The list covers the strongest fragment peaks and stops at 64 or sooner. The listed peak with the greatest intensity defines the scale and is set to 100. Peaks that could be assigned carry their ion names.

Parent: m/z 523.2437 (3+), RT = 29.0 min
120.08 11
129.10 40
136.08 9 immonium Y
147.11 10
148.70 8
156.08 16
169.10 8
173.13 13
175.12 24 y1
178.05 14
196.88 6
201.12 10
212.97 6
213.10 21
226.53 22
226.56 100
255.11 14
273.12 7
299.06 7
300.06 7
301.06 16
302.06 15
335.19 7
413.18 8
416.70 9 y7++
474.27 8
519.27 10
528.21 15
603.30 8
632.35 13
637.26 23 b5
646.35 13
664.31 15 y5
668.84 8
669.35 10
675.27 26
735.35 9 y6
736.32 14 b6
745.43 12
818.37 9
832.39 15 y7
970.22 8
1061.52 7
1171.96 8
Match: SYRDDVPASC[Carbamidomethyl]IER [90%]
Modified residues: carbamidomethylation on C10
Cleavages seen: 5 of 12
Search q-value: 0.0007
Protein: Clathrin adaptor mu subunit (FOMPIDRAFT_146632, S8EU79)
Protein positions: 19-31
Observed mass: 1566.709 Da
Order taken from the database: S1-D5, S9-E12

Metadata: The biological material was derived from Fomitopsis pinicola. For digestion, trypsin was used. Spectra from Orbitrap Exploris 480.